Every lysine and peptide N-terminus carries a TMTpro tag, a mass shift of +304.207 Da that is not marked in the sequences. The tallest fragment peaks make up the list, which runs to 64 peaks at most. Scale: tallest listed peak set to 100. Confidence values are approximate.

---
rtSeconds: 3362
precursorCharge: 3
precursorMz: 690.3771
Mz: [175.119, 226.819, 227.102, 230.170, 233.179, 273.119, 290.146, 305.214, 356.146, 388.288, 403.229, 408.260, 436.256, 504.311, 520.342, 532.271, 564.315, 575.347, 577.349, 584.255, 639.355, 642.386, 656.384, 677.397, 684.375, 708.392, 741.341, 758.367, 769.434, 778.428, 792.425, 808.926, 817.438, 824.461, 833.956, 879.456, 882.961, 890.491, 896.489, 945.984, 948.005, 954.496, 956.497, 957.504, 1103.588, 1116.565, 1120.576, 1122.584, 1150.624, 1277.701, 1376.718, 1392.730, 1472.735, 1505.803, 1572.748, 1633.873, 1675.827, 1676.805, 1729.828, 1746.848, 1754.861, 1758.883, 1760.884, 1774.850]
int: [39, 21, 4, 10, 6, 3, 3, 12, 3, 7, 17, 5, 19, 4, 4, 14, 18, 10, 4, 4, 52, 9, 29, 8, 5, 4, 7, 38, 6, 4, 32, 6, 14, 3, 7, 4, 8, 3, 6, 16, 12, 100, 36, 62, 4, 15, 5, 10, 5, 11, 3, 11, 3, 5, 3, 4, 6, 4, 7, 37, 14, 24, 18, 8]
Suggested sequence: MQIDSKPEELDR - 99%
Modified residues: only the fixed ones; Formula: C76[13C]14H151N19[15N]4O29S; Theoretical neutral mass: 2068.1120 Da; Error: -1.2 ppm; Bonds covered: 10 of 11; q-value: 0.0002; Measured neutral mass: 2068.109 Da
Peak assignments:
639.355: y(8)²⁺
175.119: y(1)
758.367: y(6)
792.425: b(4)
656.384: b(6)²⁺
436.256: b(1)
564.315: b(2)
403.229: y(3)
817.438: y(11)²⁺
532.271: y(4)
948.005: b(11)²⁺
305.214: tag ion
1392.730: y(9)
1277.701: y(8)
677.397: b(3)
833.956: b(9)²⁺
741.341: y(6)-NH3
769.434: b(8)²⁺
808.926: y(11)-NH3²⁺
408.260: a(1)
684.375: prec-H2O³⁺
1505.803: y(10)
1633.873: y(11)
520.342: internal-SK
584.255: internal-PEELD
879.456: b(5)
227.102: internal-PE
273.119: y(2)-NH3
356.146: internal-PEE
890.491: b(10)²⁺
290.146: y(2)

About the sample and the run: The protein sample was treated with trypsin for digestion. Tandem mass spectra were obtained on Orbitrap Fusion Lumos.